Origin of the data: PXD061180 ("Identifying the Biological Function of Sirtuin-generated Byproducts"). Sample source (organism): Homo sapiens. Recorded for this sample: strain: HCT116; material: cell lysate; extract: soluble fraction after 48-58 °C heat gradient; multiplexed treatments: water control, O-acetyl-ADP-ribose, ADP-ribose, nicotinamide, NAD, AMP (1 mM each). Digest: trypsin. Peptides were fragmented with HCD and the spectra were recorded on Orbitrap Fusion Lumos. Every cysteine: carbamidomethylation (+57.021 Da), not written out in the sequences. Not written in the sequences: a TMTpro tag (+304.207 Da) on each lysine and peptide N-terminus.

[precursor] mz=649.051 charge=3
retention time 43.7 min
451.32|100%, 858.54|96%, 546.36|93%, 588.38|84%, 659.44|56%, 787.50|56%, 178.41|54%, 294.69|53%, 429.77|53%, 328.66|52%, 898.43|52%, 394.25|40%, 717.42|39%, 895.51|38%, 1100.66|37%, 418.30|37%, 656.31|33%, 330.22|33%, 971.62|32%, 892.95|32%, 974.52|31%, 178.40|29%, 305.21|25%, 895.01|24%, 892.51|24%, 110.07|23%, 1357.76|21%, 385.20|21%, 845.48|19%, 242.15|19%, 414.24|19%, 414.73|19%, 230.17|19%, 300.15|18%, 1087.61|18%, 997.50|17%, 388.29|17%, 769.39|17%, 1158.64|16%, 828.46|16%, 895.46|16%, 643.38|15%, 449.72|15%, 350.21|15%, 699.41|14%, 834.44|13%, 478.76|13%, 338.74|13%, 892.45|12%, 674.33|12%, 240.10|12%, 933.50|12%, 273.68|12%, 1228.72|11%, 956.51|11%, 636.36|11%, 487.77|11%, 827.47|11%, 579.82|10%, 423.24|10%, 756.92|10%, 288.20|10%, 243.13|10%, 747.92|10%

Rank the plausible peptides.
LQLQALEQEHK
Assignment confidence: 99%
Runners-up: none found

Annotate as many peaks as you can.
451.32 [y1], 858.54 [b5], 546.36 [b2], 588.38 [y2], 659.44 [b3], 787.50 [b4], 294.69 [y2²⁺], 717.42 [y3], 1100.66 [b7], 418.30 [b1], 971.62 [b6], 974.52 [y5], 305.21 [intact tag], 110.07 [Imm-H], 1357.76 [b9], 845.48 [y4], 242.15 [internal QL], 414.24 [y4-H2O²⁺], 414.73 [y4-NH3²⁺], 1087.61 [y6], 1158.64 [y7], 828.46 [y4-NH3], 643.38 [precursor-NH3³⁺], 350.21 [y3-H2O²⁺], 699.41 [y3-H2O], 478.76 [y5-H2O²⁺], 1228.72 [b8], 956.51 [y5-H2O], 487.77 [y5²⁺], 827.47 [y4-H2O], 423.24 [y4²⁺], 243.13 [internal LE], 747.92 [b10²⁺]

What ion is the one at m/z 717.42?
m/z 717.42 represents y3, namely the last 3 residues (EHK), charge 1+.